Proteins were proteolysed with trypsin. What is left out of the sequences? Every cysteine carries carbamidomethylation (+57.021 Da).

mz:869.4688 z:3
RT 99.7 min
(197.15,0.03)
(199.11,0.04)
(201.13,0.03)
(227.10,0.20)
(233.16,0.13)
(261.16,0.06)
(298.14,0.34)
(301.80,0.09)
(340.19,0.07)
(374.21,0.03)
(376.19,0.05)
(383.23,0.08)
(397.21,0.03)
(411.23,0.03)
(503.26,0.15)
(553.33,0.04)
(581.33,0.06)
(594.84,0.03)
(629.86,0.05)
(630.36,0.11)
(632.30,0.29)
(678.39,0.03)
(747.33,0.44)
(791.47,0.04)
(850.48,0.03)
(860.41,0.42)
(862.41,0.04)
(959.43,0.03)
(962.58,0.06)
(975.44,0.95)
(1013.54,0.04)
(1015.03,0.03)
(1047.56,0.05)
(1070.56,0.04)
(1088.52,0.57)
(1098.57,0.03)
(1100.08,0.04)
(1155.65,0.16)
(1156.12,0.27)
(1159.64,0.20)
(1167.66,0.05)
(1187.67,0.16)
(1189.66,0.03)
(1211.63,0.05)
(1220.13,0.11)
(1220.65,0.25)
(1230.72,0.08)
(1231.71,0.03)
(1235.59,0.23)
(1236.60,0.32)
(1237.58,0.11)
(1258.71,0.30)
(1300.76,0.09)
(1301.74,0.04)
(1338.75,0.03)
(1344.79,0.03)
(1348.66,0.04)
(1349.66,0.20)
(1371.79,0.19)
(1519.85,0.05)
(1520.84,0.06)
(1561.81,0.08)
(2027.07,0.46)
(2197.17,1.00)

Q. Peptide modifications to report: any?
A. No reportable modification.

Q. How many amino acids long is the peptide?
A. Peptide length = 23 residues.

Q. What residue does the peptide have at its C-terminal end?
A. Arginine, R.

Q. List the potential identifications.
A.
1. APEIGLPRPDLVLFLDLDEEQAR (confidence 99%)

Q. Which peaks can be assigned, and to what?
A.
mz,ion
199.11,internal PE-CO
227.10,internal PE
233.16,internal LF-CO
261.16,internal LF
298.14,b3
340.19,internal PEI
374.21,y3
376.19,internal FLD
383.23,a4
397.21,internal PEIG
411.23,b4
503.26,y4
581.33,b6
629.86,b12 2+
632.30,y5
678.39,b7
747.33,y6
860.41,y7
975.44,y8
1013.54,y17 2+
1088.52,y9
1098.57,y19 2+
1159.64,b11
1230.72,a12
1235.59,y10
1258.71,b12
1348.66,y11
1371.79,b13

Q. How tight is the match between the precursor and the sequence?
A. theoretical_mz=869.4657; error=+3.6 ppm.

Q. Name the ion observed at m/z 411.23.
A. m/z 411.23 is identified as b4, representing the first 4 residues (APEI), charge 1+.

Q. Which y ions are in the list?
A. y3, y4, y5, y6, y7, y8, y9, y10, y11, y17 and y19.

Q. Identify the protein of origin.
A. dTMP kinase (SMACR_09145, A0A8S8ZU03), residues 142 to 164.